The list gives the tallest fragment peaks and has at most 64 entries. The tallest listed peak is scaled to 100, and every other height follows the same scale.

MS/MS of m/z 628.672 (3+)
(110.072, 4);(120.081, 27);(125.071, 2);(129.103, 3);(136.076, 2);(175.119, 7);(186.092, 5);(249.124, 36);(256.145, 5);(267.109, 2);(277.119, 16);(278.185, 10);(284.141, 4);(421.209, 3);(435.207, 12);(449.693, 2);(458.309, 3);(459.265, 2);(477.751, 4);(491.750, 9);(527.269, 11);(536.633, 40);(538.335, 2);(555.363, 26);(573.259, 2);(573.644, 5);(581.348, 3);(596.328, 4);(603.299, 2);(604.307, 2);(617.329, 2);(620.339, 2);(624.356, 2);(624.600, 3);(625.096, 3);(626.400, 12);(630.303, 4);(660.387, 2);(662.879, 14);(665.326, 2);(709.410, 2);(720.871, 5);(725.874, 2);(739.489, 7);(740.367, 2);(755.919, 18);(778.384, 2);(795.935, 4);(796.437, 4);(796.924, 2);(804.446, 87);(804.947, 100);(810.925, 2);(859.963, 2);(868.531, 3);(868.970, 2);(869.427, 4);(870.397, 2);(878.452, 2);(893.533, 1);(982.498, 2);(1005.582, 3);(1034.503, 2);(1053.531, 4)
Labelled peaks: 110.072: Imm-H, 120.081: Imm-F, 136.076: Imm-Y, 175.119: y1, 249.124: a2, 256.145: int(PW-CO), 267.109: int(HE), 277.119: b2, 278.185: y5++, 284.141: int(PW), 458.309: y4, 536.633: y13+++, 538.335: y5-NH3, 555.363: y5, 573.259: b8++, 581.348: y10++, 626.400: y6, 662.879: y11++, 665.326: b10++, 739.489: y7, 740.367: int(PWYRH), 755.919: y12++, 795.935: y13-NH3++, 796.437: y13-NH3++ isotope, 804.446: y13++, 804.947: y13++ isotope, 859.963: y14-H2O++, 868.531: y8, 868.970: y14++, 1005.582: y9
Interpretation: FEPWYRHEIAPGIIR [0.99]
Modified residues: none
Molecular formula: C90H130N24O21
Calculated mass: 1882.9842 Da
Intensity explained: 80%
From protein: Carbohydrate sulfotransferase 10 (CHST10, O43529)
Order not shown by the fragments: G12-I14

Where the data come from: Sample source (organism): Homo sapiens. Cleaved with trypsin. Peptides were fragmented with HCD.